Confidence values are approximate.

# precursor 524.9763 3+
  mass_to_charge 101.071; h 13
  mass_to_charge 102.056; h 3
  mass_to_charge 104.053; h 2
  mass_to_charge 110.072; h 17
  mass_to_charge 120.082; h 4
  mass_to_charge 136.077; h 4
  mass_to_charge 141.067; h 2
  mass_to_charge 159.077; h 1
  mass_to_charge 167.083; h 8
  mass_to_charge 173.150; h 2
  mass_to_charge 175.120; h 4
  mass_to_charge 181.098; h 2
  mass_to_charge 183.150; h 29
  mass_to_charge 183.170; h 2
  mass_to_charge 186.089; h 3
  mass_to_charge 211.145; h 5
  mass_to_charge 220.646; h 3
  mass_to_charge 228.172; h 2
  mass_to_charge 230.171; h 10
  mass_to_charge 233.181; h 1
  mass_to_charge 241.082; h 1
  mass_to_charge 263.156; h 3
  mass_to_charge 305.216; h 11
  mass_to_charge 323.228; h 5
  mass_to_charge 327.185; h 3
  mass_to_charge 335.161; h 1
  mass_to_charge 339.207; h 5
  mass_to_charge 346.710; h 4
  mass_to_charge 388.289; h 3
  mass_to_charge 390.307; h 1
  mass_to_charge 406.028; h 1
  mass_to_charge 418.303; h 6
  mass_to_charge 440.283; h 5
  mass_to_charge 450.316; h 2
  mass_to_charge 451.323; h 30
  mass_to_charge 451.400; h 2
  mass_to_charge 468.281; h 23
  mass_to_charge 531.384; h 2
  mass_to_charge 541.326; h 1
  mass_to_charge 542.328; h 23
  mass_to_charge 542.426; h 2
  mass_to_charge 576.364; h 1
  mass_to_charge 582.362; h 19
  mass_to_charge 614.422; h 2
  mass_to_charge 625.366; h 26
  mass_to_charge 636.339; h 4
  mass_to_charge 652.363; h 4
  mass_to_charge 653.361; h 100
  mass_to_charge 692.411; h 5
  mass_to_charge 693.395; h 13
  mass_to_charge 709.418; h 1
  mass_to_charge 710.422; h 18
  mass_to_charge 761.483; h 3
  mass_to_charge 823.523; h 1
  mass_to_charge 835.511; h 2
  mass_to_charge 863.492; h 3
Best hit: (tmtpro)-YGQPIQMK(tmtpro) 99%
PTMs: a TMTpro tag on the N-terminus and a TMTpro tag on K8 | Formula: C59[13C]14H119N13[15N]4O18S | Calculated monoisotopic mass: 1571.8991 Da | Share of listed intensity explained: 69% | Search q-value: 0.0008 | From protein: Heat shock 70 kDa protein 4L (Hspa4l, P48722) | Neutral mass: 1571.907 Da | Order taken from the database: G2-Q3, P4-I5
Marked peaks: y1 at 451.323; y2 at 582.362; y3 at 710.422; b1 at 468.281; b3 at 653.361; b5 at 863.492; y3-H2O at 692.411; y3-NH3 at 693.395; b3-NH3 at 636.339; a1 at 440.283; a3 at 625.366; int(PI-CO) at 183.150; int(GQ) at 186.089; int(PI) at 211.145; imm. Q at 101.071; imm. M at 104.053; imm. Y at 136.077; intact tag at 305.216

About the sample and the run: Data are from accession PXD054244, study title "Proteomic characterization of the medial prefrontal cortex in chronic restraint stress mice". The specimen is from Mus musculus. Conditions of this sample: material: medial prefrontal cortex. Peptides were produced with trypsin as the protease. Instrument = Orbitrap Fusion Lumos.